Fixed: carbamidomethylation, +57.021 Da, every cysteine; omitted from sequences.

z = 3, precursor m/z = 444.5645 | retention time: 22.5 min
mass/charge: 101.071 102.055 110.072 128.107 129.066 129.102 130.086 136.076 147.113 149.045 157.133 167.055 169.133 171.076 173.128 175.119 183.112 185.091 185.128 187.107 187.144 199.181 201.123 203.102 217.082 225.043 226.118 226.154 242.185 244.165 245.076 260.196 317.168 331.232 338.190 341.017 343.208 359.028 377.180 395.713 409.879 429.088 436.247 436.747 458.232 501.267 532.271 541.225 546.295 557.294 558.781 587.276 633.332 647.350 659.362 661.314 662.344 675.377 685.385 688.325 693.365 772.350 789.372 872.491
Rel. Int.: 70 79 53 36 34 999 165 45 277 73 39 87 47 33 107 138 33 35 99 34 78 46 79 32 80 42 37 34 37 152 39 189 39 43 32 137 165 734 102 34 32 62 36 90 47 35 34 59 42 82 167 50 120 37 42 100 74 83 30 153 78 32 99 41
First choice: SKDEPQ[Deamidated]RETLK (fairly high, 95%)
Molecular formula: C55H94N16O22
Error: -0.9 ppm
Share of listed intensity explained: 33%
Bonds covered: 5 of 10
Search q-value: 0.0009
Protein match: CD9 antigen (Cd9, P40240)
Position in protein: 132-142
Taxon: Mus musculus
Precursor neutral mass: 1330.672 Da
Order taken from the database: S1-K2, P5-T9
What each peak is: [(102.055, "imm E"), (129.102, "y1-H2O"), (130.086, "y1-NH3"), (147.113, "y1"), (242.185, "y2-H2O"), (260.196, "y2"), (436.747, "y7(2+)"), (501.267, "y8(2+)"), (558.781, "y9(2+)"), (872.491, "y7")]

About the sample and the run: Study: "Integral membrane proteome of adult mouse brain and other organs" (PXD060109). The biological source of the sample is Mus musculus. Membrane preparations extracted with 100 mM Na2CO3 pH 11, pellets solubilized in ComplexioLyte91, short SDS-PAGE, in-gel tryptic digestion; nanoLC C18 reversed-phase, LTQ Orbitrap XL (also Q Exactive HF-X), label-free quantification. Conditions of this sample: genotype: wild type; material: lung; extract: integral membrane fraction (carbonate-extracted); time: adult. Digested with trypsin.